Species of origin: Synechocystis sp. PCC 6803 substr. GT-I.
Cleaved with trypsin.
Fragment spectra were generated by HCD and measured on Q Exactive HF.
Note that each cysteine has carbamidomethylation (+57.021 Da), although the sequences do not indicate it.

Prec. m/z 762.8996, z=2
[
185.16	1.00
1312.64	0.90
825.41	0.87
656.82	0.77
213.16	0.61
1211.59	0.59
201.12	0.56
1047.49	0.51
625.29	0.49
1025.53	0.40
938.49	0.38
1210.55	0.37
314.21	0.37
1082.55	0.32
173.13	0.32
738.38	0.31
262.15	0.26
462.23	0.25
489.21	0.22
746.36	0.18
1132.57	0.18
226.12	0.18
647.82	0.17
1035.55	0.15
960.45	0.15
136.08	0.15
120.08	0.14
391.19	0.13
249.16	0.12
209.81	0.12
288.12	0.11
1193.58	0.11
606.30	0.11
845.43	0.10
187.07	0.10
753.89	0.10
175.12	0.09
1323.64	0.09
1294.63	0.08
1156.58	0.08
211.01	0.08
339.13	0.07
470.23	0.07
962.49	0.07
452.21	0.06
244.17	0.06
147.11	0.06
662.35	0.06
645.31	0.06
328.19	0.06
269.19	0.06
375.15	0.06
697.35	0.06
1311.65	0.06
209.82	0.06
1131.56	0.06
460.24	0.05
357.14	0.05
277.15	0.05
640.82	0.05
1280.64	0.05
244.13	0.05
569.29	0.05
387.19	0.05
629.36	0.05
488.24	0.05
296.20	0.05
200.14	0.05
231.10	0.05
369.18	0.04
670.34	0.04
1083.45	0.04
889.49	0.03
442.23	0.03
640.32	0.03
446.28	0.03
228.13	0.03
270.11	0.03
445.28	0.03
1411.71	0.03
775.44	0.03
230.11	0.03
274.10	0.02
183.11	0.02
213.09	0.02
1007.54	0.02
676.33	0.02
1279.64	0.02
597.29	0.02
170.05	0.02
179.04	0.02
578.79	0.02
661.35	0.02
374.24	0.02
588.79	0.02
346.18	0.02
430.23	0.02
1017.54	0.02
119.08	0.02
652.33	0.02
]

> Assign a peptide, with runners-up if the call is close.
LVTQ(+0.98)GSLSLYAESR, 99%

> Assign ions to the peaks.
- y1, 175.12
- y2, 262.15
- y3, 391.19
- y4, 462.23
- y5, 625.29
- y6, 738.38
- y7, 825.41
- y8, 938.49
- y9, 1025.53
- y10, 1082.55
- y11, 1211.59
- y11++, 606.30
- y12, 1312.64
- y12++, 656.82
- y13, 1411.71
- b2, 213.16
- b3, 314.21
- y11-H2O, 1193.58
- y11-H2O++, 597.29
- y12-H2O, 1294.63
- y12-H2O++, 647.82
- y13-H2O++, 697.35
- b3-H2O, 296.20
- b6-H2O, 569.29
- a2, 185.16
- precursor-H2O++, 753.89
- VT-CO internal, 173.13
- VT-H2O internal, 183.11
- Q(+0.98)G internal, 187.07
- VT internal, 201.12
- TQ(+0.98)-H2O internal, 213.09
- TQ(+0.98) internal, 231.10
- LY-CO internal, 249.16
- TQ(+0.98)G-H2O internal, 270.11
- Q(+0.98)GS internal, 274.10
- LY internal, 277.15
- TQ(+0.98)G internal, 288.12
- TQ(+0.98)GS internal, 375.15
- VTQ(+0.98)G internal, 387.19
- immonium Y, 136.08

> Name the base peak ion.
The ion a2 accounts for m/z 185.16: the first 2 residues (LV), charge 1+, minus CO.